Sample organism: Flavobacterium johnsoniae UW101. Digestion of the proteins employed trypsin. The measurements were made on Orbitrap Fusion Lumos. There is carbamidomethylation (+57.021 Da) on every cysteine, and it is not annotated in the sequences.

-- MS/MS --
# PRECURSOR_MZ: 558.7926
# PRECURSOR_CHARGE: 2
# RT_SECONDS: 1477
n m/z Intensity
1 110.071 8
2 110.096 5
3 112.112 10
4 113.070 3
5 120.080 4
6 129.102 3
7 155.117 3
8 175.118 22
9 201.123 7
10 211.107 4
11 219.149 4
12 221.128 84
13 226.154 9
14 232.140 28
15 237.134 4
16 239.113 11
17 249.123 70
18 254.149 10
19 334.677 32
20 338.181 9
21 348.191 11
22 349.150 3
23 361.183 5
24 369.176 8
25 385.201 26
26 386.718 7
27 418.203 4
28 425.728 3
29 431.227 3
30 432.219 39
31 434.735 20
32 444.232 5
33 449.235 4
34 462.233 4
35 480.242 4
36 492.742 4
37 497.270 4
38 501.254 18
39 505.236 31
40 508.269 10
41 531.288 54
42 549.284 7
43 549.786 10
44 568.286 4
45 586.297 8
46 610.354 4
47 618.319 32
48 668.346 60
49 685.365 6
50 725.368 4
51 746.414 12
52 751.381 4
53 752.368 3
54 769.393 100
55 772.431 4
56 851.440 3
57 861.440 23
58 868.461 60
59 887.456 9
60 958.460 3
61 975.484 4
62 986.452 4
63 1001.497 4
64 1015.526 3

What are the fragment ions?
y1	175.12
y2	232.14
y3	361.18
y4	432.22
y5	531.29
y6	668.35
y6²⁺	334.68
y7	769.39
y7²⁺	385.20
y8	868.46
y8²⁺	434.74
y9	1015.53
y9²⁺	508.27
b2	249.12
b3	348.19
b4	449.24
b5	586.30
b6	685.37
y7-H2O	751.38
y7-NH3	752.37
y8-NH3	851.44
y8-H2O²⁺	425.73
b4-H2O	431.23
b5-H2O	568.29
a2	221.13
precursor-H2O²⁺	549.79
internal-VT	201.12
internal-HV	237.13
internal-TH	239.11
internal-VTH	338.18
H immonium	110.07
F immonium	120.08

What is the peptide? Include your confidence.
- TFVTHVAEGR	very strong, 99%

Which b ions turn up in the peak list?
b2, b3, b4, b5 and b6.

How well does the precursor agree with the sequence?
The deviation from the calculated m/z of 558.7935 is -1.5 ppm.